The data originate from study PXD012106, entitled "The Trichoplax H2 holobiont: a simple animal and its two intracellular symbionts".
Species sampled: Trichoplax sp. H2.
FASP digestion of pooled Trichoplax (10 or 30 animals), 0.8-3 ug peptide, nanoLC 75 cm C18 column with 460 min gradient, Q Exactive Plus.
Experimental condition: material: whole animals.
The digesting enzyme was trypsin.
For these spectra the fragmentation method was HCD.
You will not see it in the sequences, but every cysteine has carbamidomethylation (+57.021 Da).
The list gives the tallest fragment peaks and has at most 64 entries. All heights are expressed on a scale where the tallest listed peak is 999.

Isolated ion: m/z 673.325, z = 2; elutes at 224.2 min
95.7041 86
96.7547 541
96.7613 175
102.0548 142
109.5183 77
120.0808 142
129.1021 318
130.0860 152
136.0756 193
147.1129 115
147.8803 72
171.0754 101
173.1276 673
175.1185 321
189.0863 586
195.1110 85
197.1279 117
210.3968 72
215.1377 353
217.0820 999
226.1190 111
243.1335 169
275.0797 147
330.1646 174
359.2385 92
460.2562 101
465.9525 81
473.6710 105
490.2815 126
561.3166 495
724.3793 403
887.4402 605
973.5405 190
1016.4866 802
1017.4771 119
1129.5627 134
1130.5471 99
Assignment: SEIEYYAMLAR
ID confidence: 0.99
Modified residues: none
Chemical formula: C60H92N14O19S
Matched intensity: 60%
Bond coverage: 8 of 10
Source protein: Large ribosomal subunit protein eL30 (TRIADDRAFT_64110, B3S295)
Peaks accounted for: b2 (217.0820); y8 (1016.4866); y7 (887.4402); a2 (189.0863); y5 (561.3166); y6 (724.3793); EI-CO internal (215.1377); y1 (175.1185); Imm-Y (136.0756); b3 (330.1646); EI internal (243.1335); Imm-E (102.0548); y9 (1129.5627); y4 (490.2815); y3 (359.2385)